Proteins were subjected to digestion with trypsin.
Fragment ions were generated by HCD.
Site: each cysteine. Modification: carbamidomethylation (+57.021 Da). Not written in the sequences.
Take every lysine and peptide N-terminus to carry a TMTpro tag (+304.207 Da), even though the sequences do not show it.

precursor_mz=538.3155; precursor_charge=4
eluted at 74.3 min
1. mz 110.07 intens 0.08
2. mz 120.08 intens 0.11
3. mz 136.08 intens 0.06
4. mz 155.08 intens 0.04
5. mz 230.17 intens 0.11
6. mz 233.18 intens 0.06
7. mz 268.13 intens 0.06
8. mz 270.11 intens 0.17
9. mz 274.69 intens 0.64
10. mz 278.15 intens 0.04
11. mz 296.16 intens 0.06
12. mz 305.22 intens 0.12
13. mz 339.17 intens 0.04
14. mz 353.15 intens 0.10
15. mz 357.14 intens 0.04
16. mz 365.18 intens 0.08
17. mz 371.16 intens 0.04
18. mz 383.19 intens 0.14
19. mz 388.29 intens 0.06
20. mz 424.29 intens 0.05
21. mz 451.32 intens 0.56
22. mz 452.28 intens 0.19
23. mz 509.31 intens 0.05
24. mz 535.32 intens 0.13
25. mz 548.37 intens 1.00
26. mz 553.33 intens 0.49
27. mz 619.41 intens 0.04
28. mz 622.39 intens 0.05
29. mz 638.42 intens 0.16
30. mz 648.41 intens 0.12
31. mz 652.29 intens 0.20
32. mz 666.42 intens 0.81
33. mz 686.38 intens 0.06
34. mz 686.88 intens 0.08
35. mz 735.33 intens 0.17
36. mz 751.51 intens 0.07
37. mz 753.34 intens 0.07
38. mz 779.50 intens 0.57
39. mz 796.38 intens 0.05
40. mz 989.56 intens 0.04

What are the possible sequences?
{"FTLLPPTSPGDTAPK": "99%"}

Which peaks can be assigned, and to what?
548.37 (y2), 666.42 (b3), 274.69 (y2++), 779.50 (b4), 451.32 (y1), 553.33 (b2), 452.28 (b1), 270.11 (internal PGD), 638.42 (a3), 383.19 (internal PPTS), 535.32 (b2-H2O), 305.22 (cleaved tag), 648.41 (b3-H2O), 120.08 (imm(F)), 686.88 (y11++ 13C), 751.51 (a4), 686.38 (y11++), 296.16 (internal PPT), 424.29 (a1), 357.14 (internal SPGD), 619.41 (y3), 155.08 (internal PG), 989.56 (y7), 371.16 (internal PGDT), 278.15 (internal PPT-H2O)

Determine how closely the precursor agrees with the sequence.
The theoretical m/z is 538.3143, which gives an error of +2.3 ppm.

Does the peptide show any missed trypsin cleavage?
Zero missed sites.